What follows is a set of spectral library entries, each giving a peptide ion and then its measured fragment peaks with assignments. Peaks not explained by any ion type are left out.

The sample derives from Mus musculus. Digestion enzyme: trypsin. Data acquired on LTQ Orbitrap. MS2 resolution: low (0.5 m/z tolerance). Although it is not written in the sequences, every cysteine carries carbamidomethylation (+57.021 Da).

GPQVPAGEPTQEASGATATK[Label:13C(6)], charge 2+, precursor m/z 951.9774
365.1 39 b4-NH3
382.3 105 b4
550.3 42 b6
554.3 16 y6
641.3 16 y7
718.3 58 b8-H2O
719.5 15 b8-H2O isotope
736.4 44 b8
761.7 445 y16 2+
811.2 99 y17 2+
934.3 112 b10
935.3 49 b10 isotope
1167.6 311 y12
1168.6 127 y12 isotope
1191.7 35 b12
1353.6 102 y14
1354.7 36 y14 isotope
1424.7 35 y15
1503.6 50 y16-H2O
1521.7 999 y16
1522.7 682 y16 isotope
1620.8 24 y17
1621.9 14 y17 isotope
1649.8 23 b18
Chance of being right: 99%

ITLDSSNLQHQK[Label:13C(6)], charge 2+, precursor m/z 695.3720
281.3 99 y2
418.4 215 y3
443.2 98 b4
474.5 175 y8 2+
529.3 117 y4-NH3
531.8 167 y9 2+
546.3 139 y4
588.5 867 y10 2+
638.8 275 y11 2+
659.6 154 y5
686.3 999 prec-H2O 2+
773.7 107 y6
844.4 56 b8
860.6 211 y7
947.6 440 y8
948.5 96 y8 isotope
972.5 58 b9
1045.6 56 y9-NH3
1062.5 272 y9
1109.6 276 b10
1110.7 99 b10 isotope
1175.5 205 y10
1237.5 158 b11
Chance of being right: 99%

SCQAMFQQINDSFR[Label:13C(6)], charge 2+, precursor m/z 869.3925
415.3 270 y3
429.2 79 b4-H2O
447.2 175 b4
530.4 230 y4
560.3 111 b5-H2O
578.4 159 b5
626.5 85 y5-H2O
644.5 641 y5
707.3 106 b6-H2O
757.5 395 y6
758.5 109 y6 isotope
860.7 999 prec-H2O 2+
885.6 331 y7
886.6 150 y7 isotope
981.5 175 b8
1013.6 418 y8
1014.6 222 y8 isotope
1094.5 355 b9
1095.6 134 b9 isotope
1160.8 493 y9
1161.7 237 y9 isotope
1208.6 130 b10
1291.8 339 y10
1292.8 107 y10 isotope
1362.7 190 y11
Chance of being right: 99%

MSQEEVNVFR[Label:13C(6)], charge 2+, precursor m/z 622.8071
328.4 236 y2
427.4 125 y3
476.3 86 b4
513.9 149 y8 2+
541.3 366 y4
557.4 81 y9 2+
613.7 999 prec-H2O 2+
640.5 215 y5
686.4 53 b6-H2O
704.5 86 b6
818.4 64 b7
898.6 298 y7
899.7 45 y7 isotope
917.3 183 b8
1026.7 71 y8
1113.8 92 y9
Chance of being right: 99%

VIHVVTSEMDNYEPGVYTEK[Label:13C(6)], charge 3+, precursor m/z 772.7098
383.2 47 y3
400.2 306 y7 2+
546.2 329 y4
686.0 134 b12-H2O 2+
694.8 314 b12 2+
702.5 90 y6
726.5 77 y12 2+
736.6 115 b7
750.7 545 b13-H2O 2+
759.5 999 b13 2+
799.5 904 y7
800.4 165 y7 isotope
865.3 62 b8
885.2 59 y15 2+
885.9 257 b16 2+
910.4 42 y8-H2O
928.5 338 y8
929.6 47 y8 isotope
967.6 153 b17 2+
1082.7 60 b19 2+
1091.6 60 y9
1225.6 44 b11
1517.6 94 b13
1518.8 47 b13 isotope
Chance of being right: 99%